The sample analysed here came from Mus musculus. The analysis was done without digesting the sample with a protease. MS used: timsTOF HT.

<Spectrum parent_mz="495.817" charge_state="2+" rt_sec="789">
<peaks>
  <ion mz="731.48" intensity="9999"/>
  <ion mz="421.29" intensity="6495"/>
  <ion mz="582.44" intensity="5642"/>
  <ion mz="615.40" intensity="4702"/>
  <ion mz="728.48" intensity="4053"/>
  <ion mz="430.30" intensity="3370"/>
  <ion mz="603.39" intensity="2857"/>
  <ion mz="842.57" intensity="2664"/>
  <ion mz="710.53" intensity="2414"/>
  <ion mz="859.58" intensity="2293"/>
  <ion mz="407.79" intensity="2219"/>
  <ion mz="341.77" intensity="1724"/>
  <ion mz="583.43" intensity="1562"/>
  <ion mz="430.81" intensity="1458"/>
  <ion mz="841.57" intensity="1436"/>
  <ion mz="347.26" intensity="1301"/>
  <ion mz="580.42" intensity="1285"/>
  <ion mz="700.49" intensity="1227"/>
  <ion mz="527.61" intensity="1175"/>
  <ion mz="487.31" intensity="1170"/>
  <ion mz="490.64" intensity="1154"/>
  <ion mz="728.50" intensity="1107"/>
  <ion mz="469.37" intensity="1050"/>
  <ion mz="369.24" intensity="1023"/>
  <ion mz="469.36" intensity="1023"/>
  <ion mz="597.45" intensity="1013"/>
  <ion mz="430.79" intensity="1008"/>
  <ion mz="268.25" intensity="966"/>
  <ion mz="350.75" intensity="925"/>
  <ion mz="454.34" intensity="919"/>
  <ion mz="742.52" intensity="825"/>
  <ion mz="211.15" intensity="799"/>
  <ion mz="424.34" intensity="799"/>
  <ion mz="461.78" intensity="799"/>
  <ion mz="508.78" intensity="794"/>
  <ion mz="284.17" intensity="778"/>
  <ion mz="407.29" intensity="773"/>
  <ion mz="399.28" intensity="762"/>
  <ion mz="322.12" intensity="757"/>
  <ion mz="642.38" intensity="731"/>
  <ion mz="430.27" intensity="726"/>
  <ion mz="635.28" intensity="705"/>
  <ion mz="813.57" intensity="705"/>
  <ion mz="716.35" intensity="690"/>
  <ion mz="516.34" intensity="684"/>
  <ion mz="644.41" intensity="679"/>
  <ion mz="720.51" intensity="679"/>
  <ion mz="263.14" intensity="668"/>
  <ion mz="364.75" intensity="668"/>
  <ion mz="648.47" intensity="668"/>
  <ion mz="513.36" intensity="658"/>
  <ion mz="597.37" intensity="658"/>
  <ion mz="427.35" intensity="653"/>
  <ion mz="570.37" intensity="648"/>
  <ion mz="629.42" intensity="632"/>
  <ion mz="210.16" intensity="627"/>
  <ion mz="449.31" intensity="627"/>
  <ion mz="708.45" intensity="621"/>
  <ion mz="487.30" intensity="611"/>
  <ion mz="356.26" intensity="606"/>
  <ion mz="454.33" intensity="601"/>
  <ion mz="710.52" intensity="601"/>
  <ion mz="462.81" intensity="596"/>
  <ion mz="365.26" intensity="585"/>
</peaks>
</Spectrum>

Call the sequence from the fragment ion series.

The 2+ precursor ion, m/z 495.817, has neutral mass 989.619 Da.

Reading from the C-terminal end, the y series starts at water plus a proton (19.018):
y2 263.14: +244.12 = maybe F + P, or L/I + M; order not shown
y? 603.39: +340.25 = an unread stretch
y? 731.48: +128.09 = K
y? 859.58: +128.10 = K
What remains between the final y ion and the whole peptide (MH+)? 131.05 = M

Stepping through the b ions from the N-terminus, beginning from a proton (1.007):
b? 516.34: +515.33 = an unread stretch
b? 615.40: +99.06 = V
b? 728.48: +113.08 = L/I
b? 841.57: +113.09 = L/I
MH+ minus water minus the last b ion: 131.05 = M

Across the two ladders, b 516.34 to the complement of y 603.39: 128.10 = K

MKKKVLLM matches; calculated mass 989.613 Da. The steps do not tell L from I, so the letters chosen there are not shown by the ladders.

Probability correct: 0.99
Interpreted peaks: 263.14 (y(2)); 603.39 (y(5)); 731.48 (y(6)); 859.58 (y(7)); 430.30 (y(7)++); 516.34 (b(4)); 615.40 (b(5)); 728.48 (b(6)); 364.75 (b(6)++); 841.57 (b(7)); 421.29 (b(7)++); 700.49 (a(6)); 813.57 (a(7)); 487.30 (prec-NH3++); 356.26 (internal KKV)